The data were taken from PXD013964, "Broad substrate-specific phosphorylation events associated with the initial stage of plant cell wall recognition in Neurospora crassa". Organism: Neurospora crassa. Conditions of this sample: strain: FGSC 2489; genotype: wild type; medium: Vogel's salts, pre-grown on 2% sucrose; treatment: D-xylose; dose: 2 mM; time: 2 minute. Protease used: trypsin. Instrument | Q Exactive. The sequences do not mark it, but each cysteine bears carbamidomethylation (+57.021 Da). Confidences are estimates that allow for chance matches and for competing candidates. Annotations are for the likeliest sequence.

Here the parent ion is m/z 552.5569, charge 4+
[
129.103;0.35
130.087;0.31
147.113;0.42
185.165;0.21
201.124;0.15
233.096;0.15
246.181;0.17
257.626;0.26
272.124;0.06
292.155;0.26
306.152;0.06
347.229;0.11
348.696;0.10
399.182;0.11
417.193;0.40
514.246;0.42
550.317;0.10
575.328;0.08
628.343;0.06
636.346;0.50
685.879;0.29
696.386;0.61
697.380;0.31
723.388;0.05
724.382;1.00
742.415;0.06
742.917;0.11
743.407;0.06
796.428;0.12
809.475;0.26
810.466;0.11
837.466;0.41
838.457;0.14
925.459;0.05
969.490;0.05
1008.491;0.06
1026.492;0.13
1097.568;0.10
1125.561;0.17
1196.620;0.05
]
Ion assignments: 147.113 is y1 +K | 246.181 is y2 +V | 347.229 is y3 +T | 575.328 is y5 +PM | 743.407 is y7 +PA | 550.317 is y10^2 +ISR | 636.346 is y12^2 +GD | 685.879 is y13^2 +V | 742.415 is y14^2 +I | 417.193 is b3 +CVR[+0.9840] | 514.246 is b4 +P | 257.626 is b4^2 | 306.152 is b5^2 +P | 724.382 is b6 +I | 837.466 is b7 +I | 129.103 is y1-18 | 130.087 is y1-17 | 628.343 is y6-18 | 399.182 is b3-18 | 696.386 is a6 | 809.475 is a7 | 201.124 is IS internal | 233.096 is MT internal | 272.124 is VGD internal
Best hit: CVR[+0.9840]PPIIVGDISRPAPMTVK (confidence 0.60)